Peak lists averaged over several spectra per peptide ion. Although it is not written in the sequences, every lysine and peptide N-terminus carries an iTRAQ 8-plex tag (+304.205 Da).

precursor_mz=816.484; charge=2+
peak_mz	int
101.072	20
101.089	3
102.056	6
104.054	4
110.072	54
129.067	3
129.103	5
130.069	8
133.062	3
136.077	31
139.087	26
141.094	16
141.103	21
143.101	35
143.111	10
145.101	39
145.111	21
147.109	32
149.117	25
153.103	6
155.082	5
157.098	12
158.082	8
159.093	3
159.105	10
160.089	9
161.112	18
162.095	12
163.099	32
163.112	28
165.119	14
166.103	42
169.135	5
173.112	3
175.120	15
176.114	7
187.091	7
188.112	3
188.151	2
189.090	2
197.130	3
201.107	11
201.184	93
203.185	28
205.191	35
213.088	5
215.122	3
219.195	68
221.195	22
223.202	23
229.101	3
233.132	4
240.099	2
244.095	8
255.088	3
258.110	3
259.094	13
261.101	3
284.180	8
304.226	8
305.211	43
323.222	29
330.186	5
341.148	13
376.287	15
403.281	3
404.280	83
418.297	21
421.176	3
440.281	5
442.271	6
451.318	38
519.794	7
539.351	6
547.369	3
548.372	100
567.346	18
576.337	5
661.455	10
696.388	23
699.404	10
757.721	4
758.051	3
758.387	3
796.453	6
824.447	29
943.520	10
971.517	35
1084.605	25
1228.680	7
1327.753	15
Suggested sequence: VYEQFLPK
Reliability: 99%
PTMs: only the fixed ones | Matched intensity: 33% | From protein: Dihydrofolate reductase (folA, P0ABQ4) | Residues: 99-106 | Order taken from the database: none
Marked peaks: {"548.372": "y2", "404.280": "b1", "305.211": "intact tag", "451.318": "y1", "971.517": "b5", "136.077": "imm. Y", "824.447": "b4", "1084.605": "b6", "696.388": "b3", "101.072": "imm. Q", "567.346": "b2", "376.287": "a1", "661.455": "y3", "943.520": "a5", "1228.680": "y7", "796.453": "a4", "539.351": "a2", "102.056": "imm. E", "421.176": "int. YEQ"}

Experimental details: Origin (species): Escherichia coli. Fragment ions were generated by HCD.